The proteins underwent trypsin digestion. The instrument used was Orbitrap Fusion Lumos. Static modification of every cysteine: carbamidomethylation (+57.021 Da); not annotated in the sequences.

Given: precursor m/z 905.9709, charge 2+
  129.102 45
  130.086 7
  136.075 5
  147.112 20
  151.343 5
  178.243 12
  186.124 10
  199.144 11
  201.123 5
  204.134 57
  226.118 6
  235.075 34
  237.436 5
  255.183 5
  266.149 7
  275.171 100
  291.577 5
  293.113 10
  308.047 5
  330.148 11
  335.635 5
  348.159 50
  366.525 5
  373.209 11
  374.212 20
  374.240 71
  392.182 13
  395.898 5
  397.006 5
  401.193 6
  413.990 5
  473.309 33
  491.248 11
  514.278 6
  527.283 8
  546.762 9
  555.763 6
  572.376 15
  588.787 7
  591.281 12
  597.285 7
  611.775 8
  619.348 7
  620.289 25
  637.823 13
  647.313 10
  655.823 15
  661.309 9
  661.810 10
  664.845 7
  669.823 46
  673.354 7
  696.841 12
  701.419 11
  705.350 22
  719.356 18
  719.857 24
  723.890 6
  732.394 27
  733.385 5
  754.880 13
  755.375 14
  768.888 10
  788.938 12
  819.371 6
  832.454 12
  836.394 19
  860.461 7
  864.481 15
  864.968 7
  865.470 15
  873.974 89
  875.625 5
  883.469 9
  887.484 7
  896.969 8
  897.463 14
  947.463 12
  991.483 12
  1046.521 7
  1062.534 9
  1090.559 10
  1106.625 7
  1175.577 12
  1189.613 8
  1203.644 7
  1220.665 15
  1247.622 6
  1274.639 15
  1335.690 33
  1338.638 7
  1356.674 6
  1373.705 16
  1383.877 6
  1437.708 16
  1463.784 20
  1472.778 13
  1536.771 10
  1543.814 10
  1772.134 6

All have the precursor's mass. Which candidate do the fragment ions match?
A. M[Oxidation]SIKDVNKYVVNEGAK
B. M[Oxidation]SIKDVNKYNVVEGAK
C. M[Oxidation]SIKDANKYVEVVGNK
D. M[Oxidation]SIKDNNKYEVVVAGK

Answer: D
Compare the matched b and y ions: 13 for A, 13 for B, 10 for C and 28 for D.

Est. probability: 99%
Fragment annotation:
ion	m/z
y1+	147.112
y2+	204.134
y3+	275.171
y4+	374.240
y5+	473.309
y6+	572.376
y7+	701.419
y8+	864.481
y10+	1106.625
y11+	1220.665
y12+	1335.690
y13+	1463.784
y13++	732.394
y14++	788.938
y15++	832.454
b2+	235.075
b3+	348.159
b5+	591.281
b7+	819.371
b8+	947.463
b9++	555.763
b10++	620.289
b11+	1338.638
b11++	669.823
b12+	1437.708
b12++	719.356
b13+	1536.771
b13++	768.888
y1-H2O+	129.102
y1-NH3+	130.086
y2-H2O+	186.124
y11-NH3+	1203.644
y13-NH3++	723.890
b3-H2O+	330.148
b5-CH4SO+	527.283
b8-CH4SO+	883.469
b9-CH4SO+	1046.521
b9-H2O++	546.762
b10-CH4SO+	1175.577
b10-NH3++	611.775
b11-CH4SO+	1274.639
b11-NH3++	661.309
b12-CH4SO+	1373.705
b13-CH4SO+	1472.778
b14-CH4SO+	1543.814
prec-CH4SO++	873.974
prec-H2O++	896.969
prec-NH3++	897.463
int VV	199.144
int SI	201.123
int YE	293.113
int YEV	392.182
int YEVV	491.248
imm Y	136.075
b11-NH3++ iso1	661.810
b12++ iso1	719.857